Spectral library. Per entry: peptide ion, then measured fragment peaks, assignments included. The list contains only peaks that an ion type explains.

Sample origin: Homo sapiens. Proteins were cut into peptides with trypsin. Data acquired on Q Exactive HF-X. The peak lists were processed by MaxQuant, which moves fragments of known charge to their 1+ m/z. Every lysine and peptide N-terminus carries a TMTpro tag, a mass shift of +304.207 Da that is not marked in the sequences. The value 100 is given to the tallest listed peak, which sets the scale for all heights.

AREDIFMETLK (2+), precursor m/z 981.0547
305.214 48 intact tag
348.257 31 a1
376.251 12 b1
451.320 80 y1
532.354 10 b2
564.405 13 y2
661.391 11 b3
665.452 18 y3
759.397 23 b4-NH3
776.421 100 b4
872.481 12 b5-NH3
889.508 12 b5
1019.547 8 b6-NH3
1185.691 16 y7
1296.658 42 b8
1369.713 9 a9
1397.707 12 b9
1482.798 33 a10
1510.789 20 b10
Conf.: firm, 99%

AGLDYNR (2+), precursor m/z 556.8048
112.087 14 imm R-NH3
136.076 45 imm Y
158.092 17 y1-NH3
175.119 76 y1
272.135 17 y2-NH3
286.141 7 int GLD
289.162 7 y2
305.214 21 intact tag
348.256 5 a1
376.251 11 b1
433.273 12 b2
435.199 11 y3-NH3
452.225 100 y3
546.358 10 b3
550.226 6 y4-NH3
567.253 5 y4
661.385 49 b4
737.358 7 y6
824.448 4 b5
1112.602 37 prec
Conf.: firm, 98%

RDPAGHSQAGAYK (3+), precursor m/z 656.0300
110.072 34 imm H
216.098 13 int SQ
288.675 21 b2(2+)
305.214 19 intact tag
451.321 52 y1
461.248 12 b6-NH3(2+)
461.314 12 b1
469.761 33 b6(2+)
504.271 16 b7-H2O(2+)
513.277 45 b7(2+)
559.318 25 b2-NH3
568.301 29 b8-H2O(2+)
576.344 56 b2
614.385 50 y2
685.421 14 y3
742.443 50 y4
744.388 12 y12-H2O(2+)
784.429 11 b5-NH3
801.456 16 b5
813.481 34 y5
910.519 46 a6
924.506 10 y6-NH3
938.516 12 b6
1028.570 15 y7
1153.606 65 b8
1196.647 13 a9
1224.642 29 b9
1264.638 14 b10-NH3
1281.666 67 b10
1324.707 12 a11
1352.699 38 b11
1487.773 15 a12
1515.764 16 b12
1966.078 100 prec
Conf.: firm, 99%

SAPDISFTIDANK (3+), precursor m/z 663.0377
120.081 71 imm F
183.113 3 int IS-H2O
187.144 16 int TI-CO
201.124 3 int IS
207.113 10 int SF-CO
213.087 8 int PD
215.139 4 int TI
221.129 3 int FT-CO
229.119 4 int DI
231.113 7 int FT-H2O
235.108 4 int SF
249.124 5 int FT
305.214 20 intact tag
318.145 18 int SFT-H2O
330.166 7 int TID
336.155 4 int SFT
392.247 11 b1
435.290 3 a2
445.273 5 b2-H2O
451.321 39 y1
463.284 43 b2
548.338 4 y2-NH3
560.337 3 b3
565.364 32 y2
636.402 21 y3
675.365 100 b4
734.399 4 y4-NH3
751.428 36 y4
760.453 5 a5
788.449 43 b5
847.485 4 y5-NH3
857.470 54 b6-H2O
864.512 8 y5
875.481 44 b6
1004.537 5 b7-H2O
1022.549 5 b7
1105.585 11 b8-H2O
1123.594 5 b8
Conf.: firm, 99%

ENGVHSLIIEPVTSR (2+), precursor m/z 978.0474
110.072 8 imm H
158.093 4 y1-NH3
175.119 19 y1
225.099 3 int HS
262.151 3 y2
298.176 5 int PVT
305.214 9 intact tag
346.172 6 y3-NH3
363.199 6 y3
406.262 6 a1
434.258 22 b1
542.293 10 y5-NH3
548.301 12 b2
559.320 100 y5
605.323 23 b3
676.396 23 a4
688.363 18 y6
704.391 36 b4
801.447 20 y7
813.455 7 a5
841.450 28 b5
900.487 4 a6
910.471 13 b6-H2O
914.530 10 y8
915.534 11 y8 iso1
928.482 24 b6
969.544 13 prec-NH3(2+)
1013.571 7 a7
1023.556 22 b7-H2O
1027.614 18 y9
1041.566 27 b7
1114.648 38 y10
1126.653 4 a8
1154.650 31 b8
1233.693 4 y11-H2O
1251.707 51 y11
1267.733 10 b9
1396.778 19 b10
1504.818 8 y14-NH3
Conf.: firm, 99%